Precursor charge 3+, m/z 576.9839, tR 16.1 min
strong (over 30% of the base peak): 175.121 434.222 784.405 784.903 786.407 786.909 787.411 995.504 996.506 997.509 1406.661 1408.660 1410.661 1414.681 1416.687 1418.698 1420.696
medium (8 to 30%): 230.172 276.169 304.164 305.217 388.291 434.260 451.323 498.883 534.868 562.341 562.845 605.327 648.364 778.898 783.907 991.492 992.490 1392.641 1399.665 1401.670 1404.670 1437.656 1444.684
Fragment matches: 175.121 (y1 +R), 434.222 (y3 +MQ), 434.260 (b1 +(+304.21)-E), 605.327 (b3 +GN), 648.364 (b6++ +EK(+304.21)E), 305.217 (whole tag)
Peptide candidates:
  (+304.21)-EGNEK(+304.21)EMQR [good]
Formula: C59[13C]14H123N17[15N]4O24S
Calculated monoisotopic mass: 1727.9122 Da
Matched intensity: 15%
Bond coverage: 4 of 8
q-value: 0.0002
Species: Mus musculus
Observed mass: 1727.930 Da
Residues whose order the peaks leave open: G2-N3, E4-E6, M7-Q8

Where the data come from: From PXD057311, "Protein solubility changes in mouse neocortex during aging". Sample species: Mus musculus. Sample conditions: run type: fraction series; material: neocortex; fraction: basic pH fraction 42. Proteins were cut into peptides with trypsin. Spectra were recorded on Orbitrap Exploris 480 using HCD fragmentation.